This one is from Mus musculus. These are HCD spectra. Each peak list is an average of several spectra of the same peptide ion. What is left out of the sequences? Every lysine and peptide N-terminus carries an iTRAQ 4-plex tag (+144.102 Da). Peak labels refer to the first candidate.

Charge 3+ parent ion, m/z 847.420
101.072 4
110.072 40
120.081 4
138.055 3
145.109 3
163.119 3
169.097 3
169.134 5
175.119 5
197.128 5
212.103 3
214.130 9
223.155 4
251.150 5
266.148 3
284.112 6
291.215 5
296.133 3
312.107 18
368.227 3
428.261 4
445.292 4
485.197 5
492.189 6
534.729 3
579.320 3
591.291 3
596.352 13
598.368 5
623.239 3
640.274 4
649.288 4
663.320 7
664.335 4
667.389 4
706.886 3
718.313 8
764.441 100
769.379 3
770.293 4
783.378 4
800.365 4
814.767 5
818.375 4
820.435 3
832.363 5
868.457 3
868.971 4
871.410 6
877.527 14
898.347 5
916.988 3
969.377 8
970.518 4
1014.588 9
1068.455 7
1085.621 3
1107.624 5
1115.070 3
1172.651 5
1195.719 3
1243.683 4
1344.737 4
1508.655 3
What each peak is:
  175.119 y(1) +R
  428.261 y(4) +PVG
  596.352 y(6) +PA
  667.389 y(7) +A
  764.441 y(8) +P
  877.527 y(9) +L
  1014.588 y(10) +H
  1085.621 y(11) +A
  1172.651 y(12) +S
  1243.683 y(13) +A
  1344.737 y(14) +T
  1115.070 y(22)^2
  312.107 b(1) +S(ph)
  770.293 b(5)
  898.347 b(6) +Q
  969.377 b(7) +A
  1068.455 b(8) +V
  832.363 b(14)^2
  214.130 y(2)-H2O
  579.320 y(6)-NH3
  623.239 b(4)-H2O
  800.365 b(6)-H3PO4
  871.410 b(7)-H3PO4
  1508.655 b(13)-H2O
  783.378 b(14)-H3PO4^2
  284.112 a(1)
  814.767 p-H3PO4^3
  169.097 int. PA
  169.134 int. PV-CO
  197.128 int. PV
  223.155 int. HL-CO
  251.150 int. HL
  266.148 int. PAP
  296.133 int. SAH
  101.072 imm. Q
  110.072 imm. H
  145.109 cleaved tag
Proposed peptide: S(ph)PTMEQAVQTASAHLPAPAPVGR - 99%
Elemental formula: C103[13C]3H175N31[15N]O36PS
Bond coverage: 16 of 22
Species: Mus musculus